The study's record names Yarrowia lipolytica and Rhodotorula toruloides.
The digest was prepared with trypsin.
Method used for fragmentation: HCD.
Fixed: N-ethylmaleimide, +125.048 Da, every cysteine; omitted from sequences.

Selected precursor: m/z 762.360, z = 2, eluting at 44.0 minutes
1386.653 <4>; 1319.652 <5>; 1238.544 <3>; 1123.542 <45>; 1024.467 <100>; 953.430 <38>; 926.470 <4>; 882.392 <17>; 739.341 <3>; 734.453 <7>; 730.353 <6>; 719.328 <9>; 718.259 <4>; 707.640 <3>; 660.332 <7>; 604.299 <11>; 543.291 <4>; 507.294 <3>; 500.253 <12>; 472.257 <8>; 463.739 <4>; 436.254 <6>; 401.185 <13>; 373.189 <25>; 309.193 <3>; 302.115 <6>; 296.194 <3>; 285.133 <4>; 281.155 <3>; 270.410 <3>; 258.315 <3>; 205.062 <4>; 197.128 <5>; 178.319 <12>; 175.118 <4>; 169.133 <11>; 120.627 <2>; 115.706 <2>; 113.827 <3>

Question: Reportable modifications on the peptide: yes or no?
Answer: Yes, the peptide bears oxidation on M1.

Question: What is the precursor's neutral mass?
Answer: Evaluating 2 × (m/z − 1.00728) gives 1522.705 Da.

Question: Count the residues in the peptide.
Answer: 14 residues long.

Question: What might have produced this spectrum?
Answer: M(+15.99)GPVVAAYDVENSR
Est. probability: 0.99
Alternative assignments: n/a

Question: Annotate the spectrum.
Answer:
ion	m/z
internal PV-CO	169.133
y1	175.118
internal PV	197.128
b2	205.062
internal PVV	296.194
b3	302.115
a4	373.189
b4	401.185
b5-CH4SO	436.254
a5	472.257
b5	500.253
b6-CH4SO	507.294
y5	604.299
y12++	660.332
y6	719.328
y7	882.392
y8	953.430
y9	1024.467
y10	1123.542
y12	1319.652

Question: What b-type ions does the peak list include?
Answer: b2, b3, b4 and b5.